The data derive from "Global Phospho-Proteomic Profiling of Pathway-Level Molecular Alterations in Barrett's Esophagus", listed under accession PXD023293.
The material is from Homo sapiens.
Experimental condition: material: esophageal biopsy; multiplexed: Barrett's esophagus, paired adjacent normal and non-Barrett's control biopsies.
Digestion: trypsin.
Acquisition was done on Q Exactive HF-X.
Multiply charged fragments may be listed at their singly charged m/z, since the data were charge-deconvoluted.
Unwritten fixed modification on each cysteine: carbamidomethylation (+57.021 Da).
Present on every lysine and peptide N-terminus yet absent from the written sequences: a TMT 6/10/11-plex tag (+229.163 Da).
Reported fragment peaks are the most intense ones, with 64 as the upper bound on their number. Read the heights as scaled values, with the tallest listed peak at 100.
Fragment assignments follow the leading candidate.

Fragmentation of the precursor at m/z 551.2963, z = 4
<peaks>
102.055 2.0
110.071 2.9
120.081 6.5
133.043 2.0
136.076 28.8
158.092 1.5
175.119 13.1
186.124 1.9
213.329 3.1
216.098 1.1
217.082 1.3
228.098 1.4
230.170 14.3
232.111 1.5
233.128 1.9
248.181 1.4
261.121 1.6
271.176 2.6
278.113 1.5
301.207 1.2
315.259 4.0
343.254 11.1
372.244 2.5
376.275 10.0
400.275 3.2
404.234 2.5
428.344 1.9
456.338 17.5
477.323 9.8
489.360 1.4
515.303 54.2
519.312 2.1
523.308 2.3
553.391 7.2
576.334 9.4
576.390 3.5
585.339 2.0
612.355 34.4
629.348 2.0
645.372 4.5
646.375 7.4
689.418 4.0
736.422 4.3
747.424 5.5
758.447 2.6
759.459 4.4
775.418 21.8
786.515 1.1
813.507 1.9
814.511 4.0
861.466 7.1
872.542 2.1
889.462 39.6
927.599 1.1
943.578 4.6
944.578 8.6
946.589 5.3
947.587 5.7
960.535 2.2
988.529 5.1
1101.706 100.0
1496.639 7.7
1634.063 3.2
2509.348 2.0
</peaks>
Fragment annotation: 102.055 (immonium E), 120.081 (immonium F), 133.043 (immonium C(cam)), 230.170 (tag ion), 301.207 (b1), 372.244 (b2), 376.275 (y1), 404.234 (y5(2+)), 477.323 (y2), 519.312 (b3), 576.334 (b4), 576.390 (y3), 689.418 (b5), 736.422 (y4)
Putative IDs:
1) AAFGLSEAGFNTACVTK (prob. 90%)
Chemical formula: C92[13C]8H158N22[15N]2O29S
Mass error: +0.2 ppm
Share of listed intensity explained: 14%
Cleavages seen: 10 of 16
Species: Homo sapiens